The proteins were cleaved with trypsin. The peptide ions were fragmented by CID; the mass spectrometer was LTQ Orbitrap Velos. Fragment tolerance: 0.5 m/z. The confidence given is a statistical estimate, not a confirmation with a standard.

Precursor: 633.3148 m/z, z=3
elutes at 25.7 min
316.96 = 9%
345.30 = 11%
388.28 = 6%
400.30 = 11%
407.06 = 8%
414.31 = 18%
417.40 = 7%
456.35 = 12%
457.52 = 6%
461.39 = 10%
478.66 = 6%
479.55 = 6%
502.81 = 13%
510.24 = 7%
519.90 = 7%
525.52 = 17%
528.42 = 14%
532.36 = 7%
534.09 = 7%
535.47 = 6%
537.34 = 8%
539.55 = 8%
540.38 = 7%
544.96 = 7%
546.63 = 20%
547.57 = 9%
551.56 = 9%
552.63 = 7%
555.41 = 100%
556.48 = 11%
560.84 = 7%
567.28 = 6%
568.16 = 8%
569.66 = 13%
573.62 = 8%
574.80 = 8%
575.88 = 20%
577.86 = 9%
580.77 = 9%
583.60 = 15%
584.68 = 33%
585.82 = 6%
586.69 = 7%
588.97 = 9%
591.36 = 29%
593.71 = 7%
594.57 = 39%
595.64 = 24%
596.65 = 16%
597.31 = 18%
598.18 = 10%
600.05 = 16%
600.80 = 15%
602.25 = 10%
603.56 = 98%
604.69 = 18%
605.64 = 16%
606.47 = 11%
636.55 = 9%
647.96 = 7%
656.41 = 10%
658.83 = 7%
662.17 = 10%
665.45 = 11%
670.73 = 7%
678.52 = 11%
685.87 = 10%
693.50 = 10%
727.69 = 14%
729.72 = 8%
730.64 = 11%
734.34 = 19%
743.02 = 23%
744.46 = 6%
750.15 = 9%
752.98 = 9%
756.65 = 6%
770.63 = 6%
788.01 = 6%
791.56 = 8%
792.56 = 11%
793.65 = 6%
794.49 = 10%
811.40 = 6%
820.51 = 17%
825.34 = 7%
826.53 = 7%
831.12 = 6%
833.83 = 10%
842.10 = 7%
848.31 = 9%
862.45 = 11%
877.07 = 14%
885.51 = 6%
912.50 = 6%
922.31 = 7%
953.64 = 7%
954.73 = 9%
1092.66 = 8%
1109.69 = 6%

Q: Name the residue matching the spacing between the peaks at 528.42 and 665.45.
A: The gap comes to 137.03. The residue that fits is histidine (H), residue mass 137.06.

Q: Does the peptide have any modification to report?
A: Nope.

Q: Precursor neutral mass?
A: Neutral mass: 1896.923 Da; formula: (m/z − 1.00728) × 3.

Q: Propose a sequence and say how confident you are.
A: AGRDKHEFHNYEPLGK (prob. 0.99)

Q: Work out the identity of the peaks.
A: b15^3+ 584.68 | b12^2+ 743.02 | y4 414.31 | y7 820.51 | b5 528.42 | b4 400.30 | b6 665.45 | b11^2+ 678.52 | y11^2+ 685.87 | b7 794.49 | b14^2+ 848.31 | y12^2+ 750.15 | b13^2+ 791.56 | y14^2+ 885.51

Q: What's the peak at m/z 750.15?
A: Identity of m/z 750.15: y12^2+ - the last 12 residues (KHEFHNYEPLGK), charge 2+.